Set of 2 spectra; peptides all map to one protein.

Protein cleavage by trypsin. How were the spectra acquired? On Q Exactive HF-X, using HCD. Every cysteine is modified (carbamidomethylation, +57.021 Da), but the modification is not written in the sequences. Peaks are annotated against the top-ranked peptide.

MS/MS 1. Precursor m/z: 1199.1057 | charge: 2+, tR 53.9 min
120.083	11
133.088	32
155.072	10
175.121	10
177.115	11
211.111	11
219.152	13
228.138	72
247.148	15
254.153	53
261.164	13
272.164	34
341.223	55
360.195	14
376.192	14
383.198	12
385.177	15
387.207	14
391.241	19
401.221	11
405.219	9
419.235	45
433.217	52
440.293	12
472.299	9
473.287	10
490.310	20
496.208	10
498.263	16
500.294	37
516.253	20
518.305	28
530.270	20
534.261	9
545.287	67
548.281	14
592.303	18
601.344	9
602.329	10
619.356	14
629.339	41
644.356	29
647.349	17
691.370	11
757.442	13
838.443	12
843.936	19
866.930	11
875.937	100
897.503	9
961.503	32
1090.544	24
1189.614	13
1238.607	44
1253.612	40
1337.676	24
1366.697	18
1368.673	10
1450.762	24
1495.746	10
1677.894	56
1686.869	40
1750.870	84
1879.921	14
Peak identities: 875.937 (y16++), 1750.870 (y16), 545.287 (y5), 254.153 (b3-H2O), 419.235 (b4), 629.339 (b6-H2O), 1686.869 (y16-CH4SO), 1253.612 (y11), 500.294 (b5-H2O), 272.164 (b3), 961.503 (y9), 644.356 (y6), 518.305 (b5), 1090.544 (y10), 490.310 (a5), 843.936 (y16-CH4SO++), 391.241 (a4), 1366.697 (y12), 647.349 (b6), 498.263 (internal PGTEI), 247.148 (internal FV), 385.177 (internal EPGT), 1879.921 (y17), 376.192 (internal FVE), 619.356 (a6), 757.442 (y7), 219.152 (internal FV-CO), 1189.614 (y11-CH4SO), 261.164 (internal IF), 383.198 (internal VEPG), 866.930 (y16-H2O++), 401.221 (b4-H2O), 120.083 (imm(F)), 1495.746 (y13), 175.121 (y1), 897.503 (y9-CH4SO)
Sequence: GTIFVEPGTEIYEGM[Oxidation]IVGQNAR, 99%

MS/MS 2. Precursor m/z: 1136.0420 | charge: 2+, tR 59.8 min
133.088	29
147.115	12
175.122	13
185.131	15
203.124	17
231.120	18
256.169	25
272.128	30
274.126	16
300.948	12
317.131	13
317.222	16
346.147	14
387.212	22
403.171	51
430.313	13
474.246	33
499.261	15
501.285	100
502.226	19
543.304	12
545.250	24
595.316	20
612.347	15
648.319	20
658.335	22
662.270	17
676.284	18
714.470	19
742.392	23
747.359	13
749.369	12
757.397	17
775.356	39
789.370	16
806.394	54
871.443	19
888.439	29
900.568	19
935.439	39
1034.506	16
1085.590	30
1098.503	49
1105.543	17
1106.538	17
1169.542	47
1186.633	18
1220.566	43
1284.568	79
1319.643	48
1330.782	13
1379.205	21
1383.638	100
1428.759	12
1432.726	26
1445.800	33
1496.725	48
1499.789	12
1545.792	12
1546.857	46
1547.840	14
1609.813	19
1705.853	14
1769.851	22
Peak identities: 501.285 (y4), 1383.638 (y12), 1284.568 (y11), 806.394 (y7), 403.171 (b4), 1098.503 (y9), 1319.643 (y12-CH4SO), 1496.725 (y13), 1169.542 (y10), 1220.566 (y11-CH4SO), 775.356 (b7), 935.439 (y8), 272.128 (internal VDG), 888.439 (b8), 1432.726 (y13-CH4SO), 742.392 (y7-CH4SO), 387.212 (internal CLI), 1769.851 (y15), 648.319 (y5), 871.443 (y8-CH4SO), 1609.813 (y14), 231.120 (b2), 1106.538 (y10-CH4SO isotope), 1105.543 (y10-CH4SO), 203.124 (a2), 662.270 (b6), 1034.506 (y9-CH4SO), 789.370 (y7-NH3), 274.126 (internal CL), 346.147 (b3), 1705.853 (y15-CH4SO), 175.122 (y1), 317.131 (internal GVC), 747.359 (a7), 749.369 (y6)
Sequence: MVDGVCLIVDAYEGTM[Oxidation]PQTR, 99%
Likely interfering peptide: IAALNELTNSETLSVGQVLAVK (2+), giving 147.115 (y1), 185.131 (b2), 256.169 (b3), 317.222 (y3), 612.347 (b6), 900.568 (y9), 1330.782 (y13)

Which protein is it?
Large ribosomal subunit assembly factor BipA (typA, A0A1D2L7H3, Brochothrix thermosphacta).

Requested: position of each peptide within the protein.
MVDGVCLIVDAYEGTMPQTR (93-112), GTIFVEPGTEIYEGMIVGQNAR (512-533).

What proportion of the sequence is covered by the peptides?
7% of the protein: 42 of 609 residues.